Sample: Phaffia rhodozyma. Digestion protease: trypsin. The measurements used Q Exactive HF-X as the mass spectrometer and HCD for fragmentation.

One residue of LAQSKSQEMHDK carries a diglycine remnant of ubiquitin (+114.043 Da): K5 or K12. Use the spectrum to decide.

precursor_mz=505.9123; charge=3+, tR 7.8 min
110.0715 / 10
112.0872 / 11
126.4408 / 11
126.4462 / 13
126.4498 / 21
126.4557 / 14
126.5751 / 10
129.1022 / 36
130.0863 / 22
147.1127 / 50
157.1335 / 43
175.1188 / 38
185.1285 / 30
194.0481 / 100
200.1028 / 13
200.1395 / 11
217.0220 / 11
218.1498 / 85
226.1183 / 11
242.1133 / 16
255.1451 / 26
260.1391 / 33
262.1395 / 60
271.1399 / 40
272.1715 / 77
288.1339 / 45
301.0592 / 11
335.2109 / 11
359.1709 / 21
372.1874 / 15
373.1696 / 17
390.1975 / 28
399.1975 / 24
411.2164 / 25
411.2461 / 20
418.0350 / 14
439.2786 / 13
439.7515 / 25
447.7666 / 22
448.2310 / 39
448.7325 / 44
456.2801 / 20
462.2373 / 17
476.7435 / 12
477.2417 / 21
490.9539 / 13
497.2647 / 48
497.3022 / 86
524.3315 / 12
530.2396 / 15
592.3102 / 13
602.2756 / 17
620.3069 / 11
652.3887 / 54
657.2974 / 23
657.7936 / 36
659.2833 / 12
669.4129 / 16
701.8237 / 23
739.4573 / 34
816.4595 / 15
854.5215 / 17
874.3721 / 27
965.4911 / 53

The site is K5, that is, LAQSK(gg)SQEMHDK. What is seen for y1 at 147.1127, y2 at 262.1395 and y7 at 874.3721 fits K5 and does not fit K12.

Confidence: 0.99
Fragment assignments: 110.0715 -> Imm-H, 129.1022 -> y1-H2O, 130.0863 -> y1-NH3, 147.1127 -> y1, 157.1335 -> a2, 185.1285 -> b2, 200.1028 -> y3 2+, 262.1395 -> y2, 399.1975 -> y3, 530.2396 -> y4, 602.2756 -> y9 2+, 657.2974 -> y10-H2O 2+, 657.7936 -> y10-NH3 2+, 659.2833 -> y5, 701.8237 -> y11 2+, 874.3721 -> y7